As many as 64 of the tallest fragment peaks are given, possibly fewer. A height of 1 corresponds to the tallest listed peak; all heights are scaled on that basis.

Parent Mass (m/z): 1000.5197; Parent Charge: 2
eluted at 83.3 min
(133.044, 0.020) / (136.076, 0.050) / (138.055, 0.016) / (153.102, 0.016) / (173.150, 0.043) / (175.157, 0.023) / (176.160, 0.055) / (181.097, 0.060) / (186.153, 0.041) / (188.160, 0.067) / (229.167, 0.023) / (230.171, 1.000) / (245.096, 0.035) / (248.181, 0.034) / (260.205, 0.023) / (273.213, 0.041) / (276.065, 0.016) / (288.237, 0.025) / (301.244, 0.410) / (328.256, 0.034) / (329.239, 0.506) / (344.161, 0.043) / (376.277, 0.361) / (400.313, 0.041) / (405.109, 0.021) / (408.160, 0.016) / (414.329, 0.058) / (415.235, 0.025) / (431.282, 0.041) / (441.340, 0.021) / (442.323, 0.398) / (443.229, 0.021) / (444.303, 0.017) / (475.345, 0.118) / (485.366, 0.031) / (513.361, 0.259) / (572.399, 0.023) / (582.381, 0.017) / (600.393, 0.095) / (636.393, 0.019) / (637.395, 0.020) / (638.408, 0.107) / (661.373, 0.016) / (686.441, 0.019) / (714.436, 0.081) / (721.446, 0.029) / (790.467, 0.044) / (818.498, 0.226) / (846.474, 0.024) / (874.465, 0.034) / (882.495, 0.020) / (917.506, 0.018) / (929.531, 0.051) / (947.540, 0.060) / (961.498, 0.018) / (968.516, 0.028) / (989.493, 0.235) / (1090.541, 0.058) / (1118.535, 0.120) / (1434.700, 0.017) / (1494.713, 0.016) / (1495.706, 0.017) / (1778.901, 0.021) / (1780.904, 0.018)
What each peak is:
m/z 133.044: Imm-C(cam)
m/z 136.076: Imm-Y
m/z 230.171: cleaved tag
m/z 245.096: int(PM(ox))
m/z 276.065: int(C(cam)D)
m/z 301.244: a1
m/z 329.239: b1
m/z 376.277: y1
m/z 405.109: int(C(cam)DE)
m/z 408.160: int(PM(ox)Y)
m/z 414.329: a2
m/z 442.323: b2
m/z 475.345: y2
m/z 485.366: a3
m/z 513.361: b3
m/z 572.399: a4
m/z 582.381: b4-H2O
m/z 600.393: b4
m/z 638.408: y3
m/z 686.441: a5
m/z 714.436: b5
m/z 721.446: y4-CH4SO
m/z 818.498: y5-CH4SO
m/z 846.474: a6
m/z 874.465: b6
m/z 882.495: y5
m/z 947.540: y6-CH4SO
m/z 961.498: a7
m/z 968.516: prec-CH4SO(2+)
m/z 989.493: b7
m/z 1090.541: a8
m/z 1118.535: b8
m/z 1494.713: y11-CH4SO
m/z 1495.706: y11-CH4SO+i
Assignment: (tmt)-VLASNC(cam)DEPM(ox)YVK(tmt)
Reliability: 90%
Also possible: (tmt)-VLASNC(cam)DEP(ox)MYVK(tmt) - 10%
Modified residues: a TMT 6/10/11-plex tag on the N-terminus, carbamidomethylation on C6, oxidation on M10 and a TMT 6/10/11-plex tag on K13
Molecular formula: C81[13C]8H144N18[15N]2O27S2
Share of listed intensity explained: 83%
Bonds covered: 11 of 12
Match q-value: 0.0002
From protein: Small ribosomal subunit protein eS12 (Rps12, P63323)
Protein positions: 51-63
Measured neutral mass: 1999.025 Da
Specificity: one end was not made by the enzyme

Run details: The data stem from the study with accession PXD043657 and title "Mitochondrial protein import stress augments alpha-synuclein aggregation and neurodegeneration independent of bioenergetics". Taxon: Mus musculus. Experimental condition: material: spinal cord, Triton X-100 insoluble fraction; extract: 0.5% Triton X-100 insoluble fraction. Peptides were produced with trypsin as the protease. The data come from Orbitrap Fusion Lumos.